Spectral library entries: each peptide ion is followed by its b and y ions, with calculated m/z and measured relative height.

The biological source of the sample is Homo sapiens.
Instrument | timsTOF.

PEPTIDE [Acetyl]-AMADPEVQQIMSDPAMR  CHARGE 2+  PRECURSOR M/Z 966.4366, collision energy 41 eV
245.095	354 = b2
316.133	1000 = b3
431.159	680 = b4
474.249	474 = y4
528.212	349 = b5
589.276	691 = y5
657.255	440 = b6
676.308	428 = y6
756.323	503 = b7
807.349	463 = y7
884.382	428 = b8
920.433	634 = y8
1012.440	440 = b9
1048.491	406 = y9
1125.525	377 = b10
1176.550	714 = y10
1256.565	343 = b11
1343.597	166 = b12
1458.624	297 = b13
1501.714	360 = y13

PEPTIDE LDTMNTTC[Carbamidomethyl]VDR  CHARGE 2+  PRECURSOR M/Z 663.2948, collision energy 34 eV
229.118	128 = b2
290.146	276 = y2
330.166	379 = b3
389.214	247 = y3
461.206	121 = b4
549.245	384 = y4
575.249	137 = b5
650.293	196 = y5
676.297	205 = b6
751.340	176 = y6
865.383	1000 = y7
996.424	169 = y8
1097.471	105 = y9
1212.498	80 = y10

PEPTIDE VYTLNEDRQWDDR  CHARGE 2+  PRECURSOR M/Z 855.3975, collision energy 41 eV
290.146	1000 = y2
591.252	735 = y4
591.314	590 = b5
719.311	928 = y5
835.383	614 = b7
875.412	578 = y6
1119.481	253 = y8
1420.649	904 = b11
1535.676	832 = b12